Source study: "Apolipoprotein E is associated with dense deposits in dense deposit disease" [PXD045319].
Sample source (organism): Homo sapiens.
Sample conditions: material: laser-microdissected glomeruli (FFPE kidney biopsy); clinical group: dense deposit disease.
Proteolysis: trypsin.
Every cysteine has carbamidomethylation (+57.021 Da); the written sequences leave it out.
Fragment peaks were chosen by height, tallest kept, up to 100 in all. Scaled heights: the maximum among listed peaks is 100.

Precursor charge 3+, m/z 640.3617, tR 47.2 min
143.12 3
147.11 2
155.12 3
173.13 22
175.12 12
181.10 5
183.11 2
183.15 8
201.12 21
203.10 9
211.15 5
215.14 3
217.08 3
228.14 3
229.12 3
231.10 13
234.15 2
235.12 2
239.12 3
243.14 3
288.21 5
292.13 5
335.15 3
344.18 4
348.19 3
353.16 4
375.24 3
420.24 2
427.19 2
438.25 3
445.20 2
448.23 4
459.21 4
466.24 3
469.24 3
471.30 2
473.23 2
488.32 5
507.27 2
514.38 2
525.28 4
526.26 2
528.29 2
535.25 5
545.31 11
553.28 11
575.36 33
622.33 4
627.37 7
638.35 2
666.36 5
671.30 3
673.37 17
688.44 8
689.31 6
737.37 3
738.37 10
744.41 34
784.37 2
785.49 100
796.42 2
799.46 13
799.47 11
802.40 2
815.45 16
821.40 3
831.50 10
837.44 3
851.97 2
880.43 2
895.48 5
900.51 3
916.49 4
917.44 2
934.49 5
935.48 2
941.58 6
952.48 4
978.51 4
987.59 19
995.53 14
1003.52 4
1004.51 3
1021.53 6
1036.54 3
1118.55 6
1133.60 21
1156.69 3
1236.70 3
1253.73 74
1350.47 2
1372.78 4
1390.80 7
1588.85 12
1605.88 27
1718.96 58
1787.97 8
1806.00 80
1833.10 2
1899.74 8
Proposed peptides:
1. LSINTHPSQK[+27.9949]PLSITVR - 90%
Elemental formula: C84H143N25O26; Theoretical neutral mass: 1918.0636 Da; Error: -0.2 ppm; Share of listed intensity explained: 59%; Cleavages seen: 13 of 16; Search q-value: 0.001; Neutral mass: 1918.063 Da; Order taken from the database: N4-T5, S8-Q9, T15-V16
Ion assignments: a2+ (173.13); y1+ (175.12); b2-H2O+ (183.11); int PL-CO (183.15); b2+ (201.12); int PL (211.15); int IT (215.14); int IN (228.14); int HP (235.12); int TH (239.12); int NTH-H2O (335.15); int NTH (353.16); y3+ (375.24); int INTH (466.24); int PSQK[+27.9949] (469.24); y8++ (471.30); y4+ (488.32); y5+ (575.36); y11++ (627.37); b6+ (666.36); y6+ (688.44); y7+ (785.49); y8+ (941.58); b9+ (978.51); y10+ (1156.69); y11-NH3+ (1236.70); y11+ (1253.73); y12-H2O+ (1372.78); y12+ (1390.80); y14-NH3+ (1588.85); y14+ (1605.88); y15+ (1718.96); y16-H2O+ (1787.97); y16+ (1806.00)